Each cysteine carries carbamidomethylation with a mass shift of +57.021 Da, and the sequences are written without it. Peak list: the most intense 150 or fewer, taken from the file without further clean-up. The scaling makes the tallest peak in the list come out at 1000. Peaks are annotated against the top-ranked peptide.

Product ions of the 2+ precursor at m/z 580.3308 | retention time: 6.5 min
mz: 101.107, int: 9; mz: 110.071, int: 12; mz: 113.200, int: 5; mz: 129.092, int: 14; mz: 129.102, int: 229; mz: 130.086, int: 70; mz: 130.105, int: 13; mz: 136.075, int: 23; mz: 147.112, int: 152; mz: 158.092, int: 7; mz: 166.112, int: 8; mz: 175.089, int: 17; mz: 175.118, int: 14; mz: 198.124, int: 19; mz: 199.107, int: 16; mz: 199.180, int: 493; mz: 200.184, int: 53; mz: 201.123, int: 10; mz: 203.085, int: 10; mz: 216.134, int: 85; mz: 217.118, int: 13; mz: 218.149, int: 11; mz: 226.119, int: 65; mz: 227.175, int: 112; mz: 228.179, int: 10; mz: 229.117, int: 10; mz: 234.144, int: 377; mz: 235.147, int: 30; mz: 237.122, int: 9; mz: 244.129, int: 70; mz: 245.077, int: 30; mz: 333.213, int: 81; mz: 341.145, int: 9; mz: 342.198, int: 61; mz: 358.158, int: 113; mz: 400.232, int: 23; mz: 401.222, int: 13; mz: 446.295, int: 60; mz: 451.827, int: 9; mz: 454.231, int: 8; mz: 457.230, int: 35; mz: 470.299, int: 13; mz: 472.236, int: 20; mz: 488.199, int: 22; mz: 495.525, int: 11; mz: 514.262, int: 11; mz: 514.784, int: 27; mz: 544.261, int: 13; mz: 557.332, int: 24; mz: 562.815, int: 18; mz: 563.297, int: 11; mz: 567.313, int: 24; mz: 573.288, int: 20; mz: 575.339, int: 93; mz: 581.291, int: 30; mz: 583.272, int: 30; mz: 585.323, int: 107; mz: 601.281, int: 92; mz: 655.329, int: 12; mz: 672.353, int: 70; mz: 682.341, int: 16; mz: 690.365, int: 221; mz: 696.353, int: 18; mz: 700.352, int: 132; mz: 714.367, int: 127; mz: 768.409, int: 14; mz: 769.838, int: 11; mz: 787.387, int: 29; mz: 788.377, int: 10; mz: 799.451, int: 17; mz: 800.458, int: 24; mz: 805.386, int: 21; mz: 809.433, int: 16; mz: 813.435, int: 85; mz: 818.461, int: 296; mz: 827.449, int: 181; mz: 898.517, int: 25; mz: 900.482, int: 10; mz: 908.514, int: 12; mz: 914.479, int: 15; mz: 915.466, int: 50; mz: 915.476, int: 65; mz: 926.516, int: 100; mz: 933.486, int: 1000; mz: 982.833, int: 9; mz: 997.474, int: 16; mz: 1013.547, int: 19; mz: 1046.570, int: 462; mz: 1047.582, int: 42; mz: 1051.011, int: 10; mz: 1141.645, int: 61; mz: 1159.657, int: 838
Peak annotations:
- y1, 147.112
- y2, 234.144
- y3, 333.213
- y4, 446.295
- y5, 575.339
- y6, 690.365
- y7, 818.461
- y8, 933.486
- y9, 1046.570
- b2, 227.175
- b3, 342.198
- b4, 470.299
- b5, 585.323
- b6, 714.367
- b7, 827.449
- b8, 926.516
- b9, 1013.547
- y1-H2O, 129.102
- y1-NH3, 130.086
- y2-H2O, 216.134
- y2-NH3, 217.118
- y5-H2O, 557.332
- y6-H2O, 672.353
- y7-NH3 2+, 401.222
- y8-H2O, 915.476
- y9-H2O 2+, 514.784
- b5-H2O, 567.313
- b6-H2O, 696.353
- b7-H2O, 809.433
- b8-H2O, 908.514
- a2, 199.180
- a7, 799.451
- a8, 898.517
- prec, 1159.657
- internal LD-CO, 201.123
- internal LD, 229.117
- internal DK, 244.129
- internal DE, 245.077
- internal DEL, 358.158
- internal DELV, 457.230
- internal LDKD, 472.236
- internal DKDE, 488.199
- Imm-K, 101.107
- y1-H2O M+1, 130.105
- a2 M+1, 200.184
- b2 M+1, 228.179
- y2 M+1, 235.147
- y9 M+1, 1047.582
Proposed peptide: LLDKDELVSK (99%)
Modifications: none
Mass error: -2.2 ppm
Bonds covered: 9 of 9
Observed mass: 1158.647 Da

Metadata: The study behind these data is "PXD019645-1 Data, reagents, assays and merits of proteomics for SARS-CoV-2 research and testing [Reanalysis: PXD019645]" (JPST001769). The proteins had been digested by trypsin. MS used: Orbitrap Fusion Lumos.